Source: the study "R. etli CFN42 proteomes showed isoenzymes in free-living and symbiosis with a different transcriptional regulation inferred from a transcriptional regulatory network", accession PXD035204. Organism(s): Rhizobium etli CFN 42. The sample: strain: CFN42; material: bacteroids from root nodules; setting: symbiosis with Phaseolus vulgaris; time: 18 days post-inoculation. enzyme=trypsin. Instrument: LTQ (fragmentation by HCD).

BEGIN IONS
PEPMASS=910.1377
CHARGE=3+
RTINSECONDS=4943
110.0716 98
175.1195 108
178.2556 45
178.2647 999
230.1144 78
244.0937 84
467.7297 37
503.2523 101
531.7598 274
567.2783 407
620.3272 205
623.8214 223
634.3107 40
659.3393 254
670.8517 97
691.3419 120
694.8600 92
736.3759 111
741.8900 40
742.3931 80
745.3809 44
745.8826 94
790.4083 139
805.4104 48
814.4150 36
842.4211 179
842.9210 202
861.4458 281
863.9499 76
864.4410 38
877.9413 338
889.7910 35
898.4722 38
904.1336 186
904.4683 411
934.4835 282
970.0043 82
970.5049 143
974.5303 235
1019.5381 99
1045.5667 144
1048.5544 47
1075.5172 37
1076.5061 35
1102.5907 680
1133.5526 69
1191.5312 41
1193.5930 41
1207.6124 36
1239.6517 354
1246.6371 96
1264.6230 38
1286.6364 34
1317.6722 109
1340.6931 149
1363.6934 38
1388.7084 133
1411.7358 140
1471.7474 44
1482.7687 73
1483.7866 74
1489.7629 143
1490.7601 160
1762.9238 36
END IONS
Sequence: RPQHDSAAAAGALAATHGAIAVTSGEAAR
P(correct): 99%
Mods: none | Calculated mass: 2727.3801 Da | Error: +4.1 ppm | Share of listed intensity explained: 77% | Bonds covered: 15 of 28 | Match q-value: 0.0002 | Species: Rhizobium etli | Neutral mass: 2727.391 Da
Ion assignments:
175.1195	y1
691.3419	y7
790.4083	y8
861.4458	y9
974.5303	y10
1045.5667	y11
1102.5907	y12
1239.6517	y13
620.3272	y13++
1340.6931	y14
670.8517	y14++
1411.7358	y15
1482.7687	y16
741.8900	y16++
634.3107	b5
467.7297	b9++
531.7598	b11++
1133.5526	b12
567.2783	b12++
1246.6371	b13
623.8214	b13++
1317.6722	b14
659.3393	b14++
1388.7084	b15
694.8600	b15++
1489.7629	b16
745.3809	b16++
842.4211	b18++
877.9413	b19++
934.4835	b20++
970.0043	b21++
1019.5381	b22++
1471.7474	b16-H2O
736.3759	b16-H2O++
904.1336	p-H2O+++
904.4683	p-NH3+++
230.1144	int(SAA)
110.0716	imm(H)
842.9210	b18++ isotope
970.5049	b21++ isotope
1490.7601	b16 isotope